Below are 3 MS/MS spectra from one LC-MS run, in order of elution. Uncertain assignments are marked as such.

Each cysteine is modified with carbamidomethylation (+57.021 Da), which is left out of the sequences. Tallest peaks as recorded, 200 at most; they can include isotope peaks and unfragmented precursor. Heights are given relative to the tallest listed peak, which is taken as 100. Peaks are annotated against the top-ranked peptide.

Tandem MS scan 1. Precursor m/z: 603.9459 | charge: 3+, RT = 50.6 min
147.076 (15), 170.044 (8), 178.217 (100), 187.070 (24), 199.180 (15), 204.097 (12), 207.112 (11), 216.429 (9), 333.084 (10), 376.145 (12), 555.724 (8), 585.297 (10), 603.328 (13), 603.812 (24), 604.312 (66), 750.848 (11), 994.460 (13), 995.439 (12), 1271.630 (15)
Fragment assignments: -
Call: unknown

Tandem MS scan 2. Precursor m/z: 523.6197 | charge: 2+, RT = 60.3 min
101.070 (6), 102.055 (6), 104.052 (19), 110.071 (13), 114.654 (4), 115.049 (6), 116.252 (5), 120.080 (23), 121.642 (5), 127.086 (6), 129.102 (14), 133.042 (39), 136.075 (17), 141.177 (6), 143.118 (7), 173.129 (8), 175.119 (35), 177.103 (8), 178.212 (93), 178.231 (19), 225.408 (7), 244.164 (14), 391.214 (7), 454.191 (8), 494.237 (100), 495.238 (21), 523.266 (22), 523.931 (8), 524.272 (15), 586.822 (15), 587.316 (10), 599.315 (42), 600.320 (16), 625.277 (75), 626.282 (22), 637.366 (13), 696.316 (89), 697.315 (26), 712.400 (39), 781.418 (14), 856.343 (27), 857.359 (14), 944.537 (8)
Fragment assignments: -
Call: none found

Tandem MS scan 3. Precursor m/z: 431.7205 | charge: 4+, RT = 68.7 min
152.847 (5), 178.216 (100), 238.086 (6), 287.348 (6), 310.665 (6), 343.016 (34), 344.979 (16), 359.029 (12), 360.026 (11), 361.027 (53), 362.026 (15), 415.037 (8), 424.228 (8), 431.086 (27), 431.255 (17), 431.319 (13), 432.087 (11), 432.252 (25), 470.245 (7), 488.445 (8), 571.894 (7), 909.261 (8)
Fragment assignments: -
Call: no peptide assigned

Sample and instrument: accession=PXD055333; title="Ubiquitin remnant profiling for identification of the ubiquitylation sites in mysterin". The sample is from Homo sapiens. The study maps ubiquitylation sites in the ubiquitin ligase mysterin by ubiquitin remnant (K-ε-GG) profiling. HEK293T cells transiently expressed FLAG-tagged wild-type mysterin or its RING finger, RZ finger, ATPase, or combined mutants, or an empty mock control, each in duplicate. The sample: strain: HEK293T; material: cells; genotype: mysterin RZ finger mutant (H4509A) overexpression; extract: K-ε-GG ubiquitin remnant peptide enrichment. The enzyme used for digestion was trypsin. These are HCD spectra acquired on Orbitrap Fusion Lumos.